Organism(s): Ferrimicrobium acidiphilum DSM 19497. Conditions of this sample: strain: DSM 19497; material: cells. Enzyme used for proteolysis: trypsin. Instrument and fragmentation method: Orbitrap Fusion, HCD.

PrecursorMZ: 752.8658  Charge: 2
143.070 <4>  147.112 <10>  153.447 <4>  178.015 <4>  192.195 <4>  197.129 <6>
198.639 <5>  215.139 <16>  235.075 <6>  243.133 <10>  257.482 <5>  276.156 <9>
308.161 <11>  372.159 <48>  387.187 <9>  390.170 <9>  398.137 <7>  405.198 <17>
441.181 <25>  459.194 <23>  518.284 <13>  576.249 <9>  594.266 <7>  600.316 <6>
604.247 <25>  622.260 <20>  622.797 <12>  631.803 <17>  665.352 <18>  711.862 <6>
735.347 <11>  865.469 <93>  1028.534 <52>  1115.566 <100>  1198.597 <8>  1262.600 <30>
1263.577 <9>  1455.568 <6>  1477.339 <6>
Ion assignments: y1 147.11, a2 215.14, M(+15.99)S internal 235.08, b2 243.13, y2 276.16, b3-H2O 372.16, y3-H2O 387.19, b3 390.17, M(+15.99)SY internal 398.14, y3 405.20, b4-H2O 459.19, y4 518.28, b5-H2O 622.26, y10-H2O²⁺ 622.80, y10²⁺ 631.80, y5 665.35, b6-H2O 735.35, y7 865.47, y8 1028.53, y9 1115.57, y10-CH4SO 1198.60, y10 1262.60
Proposed peptide: ELM(+15.99)SYLSFLEEK
Estimated probability: 0.99
Modified residues: oxidation on M3 | Elemental formula: C68H105N13O23S | Monoisotopic mass: 1503.7167 Da | Explained intensity: 79% | Bond coverage: 9 of 11 | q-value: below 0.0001 | Protein: Adenylosuccinate synthetase (purA, A0A0D8FY96) | Residues whose order the peaks leave open: E1-L2, L6-S7